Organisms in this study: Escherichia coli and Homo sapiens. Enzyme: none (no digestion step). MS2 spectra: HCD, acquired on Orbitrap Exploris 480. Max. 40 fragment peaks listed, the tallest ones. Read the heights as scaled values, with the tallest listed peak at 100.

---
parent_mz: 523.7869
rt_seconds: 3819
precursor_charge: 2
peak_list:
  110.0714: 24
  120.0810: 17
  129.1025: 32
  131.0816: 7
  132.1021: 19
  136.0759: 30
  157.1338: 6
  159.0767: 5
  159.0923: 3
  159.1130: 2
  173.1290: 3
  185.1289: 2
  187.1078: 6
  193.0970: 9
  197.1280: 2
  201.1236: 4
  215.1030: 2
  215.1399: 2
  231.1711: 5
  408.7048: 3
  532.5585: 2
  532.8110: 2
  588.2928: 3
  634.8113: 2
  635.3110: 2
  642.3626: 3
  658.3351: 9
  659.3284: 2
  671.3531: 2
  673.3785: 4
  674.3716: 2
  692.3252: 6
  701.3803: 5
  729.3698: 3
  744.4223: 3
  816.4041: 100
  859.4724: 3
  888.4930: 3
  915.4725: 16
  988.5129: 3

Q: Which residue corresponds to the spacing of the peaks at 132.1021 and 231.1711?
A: A gap of 99.0690 fits valine (V), residue mass 99.0684.

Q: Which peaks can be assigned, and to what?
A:
- 132.1021: y(1)
- 231.1711: y(2)
- 888.4930: y(8)
- 159.0767: b(2)
- 588.2928: b(6)
- 701.3803: b(7)
- 816.4041: b(8)
- 408.7048: b(8)^2
- 915.4725: b(9)
- 131.0816: a(2)
- 673.3785: a(7)
- 187.1078: DV-CO internal
- 215.1030: DV internal

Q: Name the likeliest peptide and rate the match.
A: SAGRICLDVL (0.99)

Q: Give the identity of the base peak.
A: m/z 816.4041 is labelled b(8), which refers to the first 8 residues (SAGRICLD), charge 1+.

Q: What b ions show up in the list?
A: b2, b6, b7, b8 and b9.

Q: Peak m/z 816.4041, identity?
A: The identity of the m/z 816.4041 peak is b(8): the first 8 residues (SAGRICLD), charge 1+.